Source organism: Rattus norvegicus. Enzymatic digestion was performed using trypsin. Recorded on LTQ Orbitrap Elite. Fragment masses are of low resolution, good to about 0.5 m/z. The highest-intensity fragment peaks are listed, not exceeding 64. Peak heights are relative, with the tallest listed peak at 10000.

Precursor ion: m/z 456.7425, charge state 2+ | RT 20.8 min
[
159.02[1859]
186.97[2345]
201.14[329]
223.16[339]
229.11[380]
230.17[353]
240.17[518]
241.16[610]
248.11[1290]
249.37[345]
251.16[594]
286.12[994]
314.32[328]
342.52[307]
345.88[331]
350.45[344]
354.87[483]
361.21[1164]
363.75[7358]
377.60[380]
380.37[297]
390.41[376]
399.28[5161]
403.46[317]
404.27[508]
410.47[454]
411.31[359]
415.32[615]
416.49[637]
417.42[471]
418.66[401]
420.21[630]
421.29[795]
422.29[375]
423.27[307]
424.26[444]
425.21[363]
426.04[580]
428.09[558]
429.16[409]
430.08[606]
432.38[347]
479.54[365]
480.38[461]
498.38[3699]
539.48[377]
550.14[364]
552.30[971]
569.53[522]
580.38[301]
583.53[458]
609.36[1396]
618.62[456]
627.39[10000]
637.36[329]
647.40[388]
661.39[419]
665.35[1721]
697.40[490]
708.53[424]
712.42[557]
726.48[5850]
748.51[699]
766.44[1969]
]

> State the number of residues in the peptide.
Peptide length = 8 residues.

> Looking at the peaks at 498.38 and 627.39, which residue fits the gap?
They sit 129.01 apart, and that matches glutamate (E) (residue mass 129.04).

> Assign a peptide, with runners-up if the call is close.
DAVEHLTK
Confidence: high, 99%

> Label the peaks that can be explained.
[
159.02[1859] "a2"
186.97[2345] "b2"
201.14[329] "unknown"
223.16[339] "unknown"
229.11[380] "unknown"
230.17[353] "unknown"
240.17[518] "unknown"
241.16[610] "unknown"
248.11[1290] "y2"
249.37[345] "unknown"
251.16[594] "unknown"
286.12[994] "b3"
314.32[328] "unknown"
342.52[307] "unknown"
345.88[331] "unknown"
350.45[344] "unknown"
354.87[483] "unknown"
361.21[1164] "y3"
363.75[7358] "y6(2+)"
377.60[380] "unknown"
380.37[297] "unknown"
390.41[376] "unknown"
399.28[5161] "y7(2+)"
403.46[317] "unknown"
404.27[508] "unknown"
410.47[454] "unknown"
411.31[359] "unknown"
415.32[615] "b4"
416.49[637] "unknown"
417.42[471] "unknown"
418.66[401] "unknown"
420.21[630] "unknown"
421.29[795] "unknown"
422.29[375] "unknown"
423.27[307] "unknown"
424.26[444] "unknown"
425.21[363] "unknown"
426.04[580] "unknown"
428.09[558] "unknown"
429.16[409] "unknown"
430.08[606] "unknown"
432.38[347] "unknown"
479.54[365] "unknown"
480.38[461] "y4-H2O"
498.38[3699] "y4"
539.48[377] "unknown"
550.14[364] "unknown"
552.30[971] "b5"
569.53[522] "unknown"
580.38[301] "unknown"
583.53[458] "unknown"
609.36[1396] "y5-H2O"
618.62[456] "unknown"
627.39[10000] "y5"
637.36[329] "unknown"
647.40[388] "b6-H2O"
661.39[419] "unknown"
665.35[1721] "b6"
697.40[490] "unknown"
708.53[424] "y6-H2O"
712.42[557] "unknown"
726.48[5850] "y6"
748.51[699] "unknown"
766.44[1969] "b7"
]